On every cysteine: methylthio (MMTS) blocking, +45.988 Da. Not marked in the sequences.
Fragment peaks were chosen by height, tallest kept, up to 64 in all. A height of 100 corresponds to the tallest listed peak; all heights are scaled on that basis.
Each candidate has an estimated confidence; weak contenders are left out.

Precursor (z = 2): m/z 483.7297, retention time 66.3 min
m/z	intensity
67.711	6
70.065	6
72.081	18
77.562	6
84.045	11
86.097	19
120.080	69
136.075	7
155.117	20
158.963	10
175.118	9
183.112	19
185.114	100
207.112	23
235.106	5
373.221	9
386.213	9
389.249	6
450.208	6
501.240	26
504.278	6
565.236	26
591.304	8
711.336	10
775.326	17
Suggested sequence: [-17.0265]-QYTSDITR
Estimated confidence: confident
Chemical formula: C41H63N11O16 | Theoretical neutral mass: 965.4454 Da | Bond coverage: 4 of 7 | From protein: Uncharacterized peptidase YFR006W (YFR006W, P43590) | Stretches of unproven order: Q1-T3, I6-T7
Assignments:
67.711	6	unassigned
70.065	6	unassigned
72.081	18	unassigned
77.562	6	unassigned
84.045	11	a_1
86.097	19	imm(L/I)
120.080	69	unassigned
136.075	7	imm(Y)
155.117	20	unassigned
158.963	10	unassigned
175.118	9	y_1
183.112	19	unassigned
185.114	100	unassigned
207.112	23	unassigned
235.106	5	unassigned
373.221	9	unassigned
386.213	9	unassigned
389.249	6	y_3
450.208	6	unassigned
501.240	26	unassigned
504.278	6	y_4
565.236	26	unassigned
591.304	8	y_5
711.336	10	unassigned
775.326	17	b_7-NH3

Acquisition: The biological source of the sample is Saccharomyces cerevisiae. Sample details: material: whole cell lysate, affinity pulldown eluate; medium: YPD; time: mid-exponential phase. Protease for the digest: trypsin. Recorded on Q Exactive.